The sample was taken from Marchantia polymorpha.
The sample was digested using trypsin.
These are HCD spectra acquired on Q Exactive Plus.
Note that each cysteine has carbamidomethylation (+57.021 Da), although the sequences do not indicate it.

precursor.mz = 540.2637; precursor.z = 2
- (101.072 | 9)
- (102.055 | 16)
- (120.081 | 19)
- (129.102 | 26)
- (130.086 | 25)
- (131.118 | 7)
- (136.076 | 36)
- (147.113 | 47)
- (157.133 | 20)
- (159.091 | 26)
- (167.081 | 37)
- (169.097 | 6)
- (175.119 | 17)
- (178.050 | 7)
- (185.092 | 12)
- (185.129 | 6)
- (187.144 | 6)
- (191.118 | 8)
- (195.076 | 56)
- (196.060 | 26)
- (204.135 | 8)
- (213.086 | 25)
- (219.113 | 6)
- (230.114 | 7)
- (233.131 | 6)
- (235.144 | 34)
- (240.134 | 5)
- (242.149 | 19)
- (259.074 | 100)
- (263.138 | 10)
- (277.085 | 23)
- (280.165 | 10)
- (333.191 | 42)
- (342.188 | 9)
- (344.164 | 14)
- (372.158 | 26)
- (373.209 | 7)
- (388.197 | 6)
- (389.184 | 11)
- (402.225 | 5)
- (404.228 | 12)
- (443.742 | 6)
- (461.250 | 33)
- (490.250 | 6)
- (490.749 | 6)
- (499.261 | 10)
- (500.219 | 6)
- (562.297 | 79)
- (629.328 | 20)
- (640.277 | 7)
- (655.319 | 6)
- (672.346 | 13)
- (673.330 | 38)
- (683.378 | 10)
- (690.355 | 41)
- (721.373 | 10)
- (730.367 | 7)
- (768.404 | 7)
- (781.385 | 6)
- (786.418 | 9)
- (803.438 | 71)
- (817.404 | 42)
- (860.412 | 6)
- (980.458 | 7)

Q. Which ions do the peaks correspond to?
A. 147.113 (y1+ +K), 333.191 (y2+ +W), 404.228 (y3+ +A), 461.250 (y4+ +G), 562.297 (y5+ +T), 690.355 (y6+ +Q), 803.438 (y7+ +L), 402.225 (y7++), 277.085 (b2+ +EM(+15.99)), 129.102 (y1-H2O+), 130.086 (y1-NH3+), 672.346 (y6-H2O+), 673.330 (y6-NH3+), 786.418 (y7-NH3+), 213.086 (b2-CH4SO+), 259.074 (b2-H2O+), 372.158 (b3-H2O+), 500.219 (b4-H2O+), 102.055 (a1+), 230.114 (internal QT), 242.149 (internal LQ), 389.184 (internal M(+15.99)LQ), 101.072 (Imm-Q), 159.091 (Imm-W)

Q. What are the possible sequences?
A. EM(+15.99)LQTGAWK
Confidence: 0.99
Close rivals: none